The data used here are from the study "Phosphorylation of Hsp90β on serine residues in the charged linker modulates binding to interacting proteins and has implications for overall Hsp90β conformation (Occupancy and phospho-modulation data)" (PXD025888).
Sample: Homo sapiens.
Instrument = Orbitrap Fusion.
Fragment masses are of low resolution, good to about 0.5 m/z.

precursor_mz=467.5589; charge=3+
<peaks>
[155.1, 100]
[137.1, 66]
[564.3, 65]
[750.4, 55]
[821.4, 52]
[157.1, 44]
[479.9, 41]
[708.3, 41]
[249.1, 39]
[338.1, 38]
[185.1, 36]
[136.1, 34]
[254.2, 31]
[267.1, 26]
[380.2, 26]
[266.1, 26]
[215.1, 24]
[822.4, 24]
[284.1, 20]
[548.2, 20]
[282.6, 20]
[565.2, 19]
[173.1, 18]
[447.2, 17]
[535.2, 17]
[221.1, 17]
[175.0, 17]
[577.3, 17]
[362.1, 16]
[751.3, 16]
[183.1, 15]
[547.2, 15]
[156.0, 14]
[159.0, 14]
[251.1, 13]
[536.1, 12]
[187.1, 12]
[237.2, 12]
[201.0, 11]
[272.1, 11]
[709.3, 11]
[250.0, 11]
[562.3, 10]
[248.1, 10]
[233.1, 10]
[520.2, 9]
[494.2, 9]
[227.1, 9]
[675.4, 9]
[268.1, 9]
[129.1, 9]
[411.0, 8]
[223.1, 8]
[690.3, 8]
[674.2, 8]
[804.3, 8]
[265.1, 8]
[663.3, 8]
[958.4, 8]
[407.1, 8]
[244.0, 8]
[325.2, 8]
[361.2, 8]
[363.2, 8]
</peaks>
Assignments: 155.1 -> y1; 284.1 -> y2; 447.2 -> y3; 548.2 -> y4; 708.3 -> y5; 821.4 -> y6; 958.4 -> y7; 479.9 -> y7^2; 201.0 -> b2; 137.1 -> y1-H2O; 266.1 -> y2-H2O; 267.1 -> y2-NH3; 690.3 -> y5-H2O; 804.3 -> y6-NH3; 183.1 -> b2-H2O; 562.3 -> b5-H2O; 675.4 -> b6-H2O; 338.1 -> b6-H2O^2; 173.1 -> a2; 136.1 -> imm. Y; 709.3 -> y5 isotope; 822.4 -> y6 isotope
Candidate peptides:
1. EALEHLC[+57.0215]TYEK[+8.0142], probability 0.99
PTMs: carbamidomethylation on C7 and a heavy SILAC label on K11; Precursor mass error: +1.1 ppm; Matched intensity: 46%; Cleavages seen: 8 of 10; Species: Homo sapiens; Order not shown by the fragments: E1-A2, L3-E4